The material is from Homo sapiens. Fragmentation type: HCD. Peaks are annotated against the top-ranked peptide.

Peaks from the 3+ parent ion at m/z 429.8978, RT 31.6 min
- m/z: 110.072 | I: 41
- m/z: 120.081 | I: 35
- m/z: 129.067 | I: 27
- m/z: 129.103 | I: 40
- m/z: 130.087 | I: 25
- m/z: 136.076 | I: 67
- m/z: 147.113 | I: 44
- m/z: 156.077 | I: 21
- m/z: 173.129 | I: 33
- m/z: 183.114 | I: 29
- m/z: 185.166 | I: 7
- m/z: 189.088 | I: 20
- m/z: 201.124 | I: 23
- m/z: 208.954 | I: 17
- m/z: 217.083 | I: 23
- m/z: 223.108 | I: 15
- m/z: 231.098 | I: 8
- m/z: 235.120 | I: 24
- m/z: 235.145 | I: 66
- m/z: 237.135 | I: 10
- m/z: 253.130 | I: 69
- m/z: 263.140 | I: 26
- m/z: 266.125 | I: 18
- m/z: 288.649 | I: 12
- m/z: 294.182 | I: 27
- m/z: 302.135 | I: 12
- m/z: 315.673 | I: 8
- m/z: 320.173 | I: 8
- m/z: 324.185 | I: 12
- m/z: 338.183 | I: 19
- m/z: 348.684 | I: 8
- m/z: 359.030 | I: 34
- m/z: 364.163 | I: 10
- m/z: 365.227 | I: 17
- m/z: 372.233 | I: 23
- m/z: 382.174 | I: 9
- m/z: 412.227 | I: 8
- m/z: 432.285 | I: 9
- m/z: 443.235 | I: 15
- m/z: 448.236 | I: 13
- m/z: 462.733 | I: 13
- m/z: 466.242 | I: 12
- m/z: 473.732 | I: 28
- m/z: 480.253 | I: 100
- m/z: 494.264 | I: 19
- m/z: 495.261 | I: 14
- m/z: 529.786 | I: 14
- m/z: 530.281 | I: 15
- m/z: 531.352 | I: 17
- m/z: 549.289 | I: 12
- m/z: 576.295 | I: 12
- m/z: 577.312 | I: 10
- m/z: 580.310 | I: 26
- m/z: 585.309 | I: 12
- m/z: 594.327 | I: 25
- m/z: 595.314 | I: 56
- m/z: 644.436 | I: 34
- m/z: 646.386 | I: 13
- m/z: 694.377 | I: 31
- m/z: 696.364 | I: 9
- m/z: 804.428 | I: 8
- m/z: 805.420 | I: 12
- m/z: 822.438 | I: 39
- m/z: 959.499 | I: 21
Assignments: 480.253 y(8)²⁺, 595.314 y(5), 147.113 y(1), 110.072 imm. H, 129.103 y(1)-H2O, 822.438 y(7), 120.081 imm. F, 173.129 internal TV-CO, 694.377 y(6), 183.114 y(3)²⁺, 129.067 b(2), 294.182 y(2), 580.310 y(10)²⁺, 130.087 y(1)-NH3, 201.124 internal TV, 959.499 y(8), 494.264 y(4), 338.183 b(7)-H2O²⁺, 266.125 internal HQ, 529.786 y(9)²⁺, 448.236 b(5)-H2O, 302.135 internal TEA, 466.242 b(5), 576.295 b(6)-H2O, 288.649 b(6)-H2O²⁺, 805.420 y(7)-NH3, 237.135 internal VH, 231.098 internal TE, 804.428 y(7)-H2O
Assignment: GATVHQVTEAFK (confident)
Modified residues: none
Theoretical neutral mass: 1286.6619 Da
Precursor error: +7.5 ppm
Bond coverage: 10 of 11
Taxon: Homo sapiens
Residues whose order the peaks leave open: G1-A2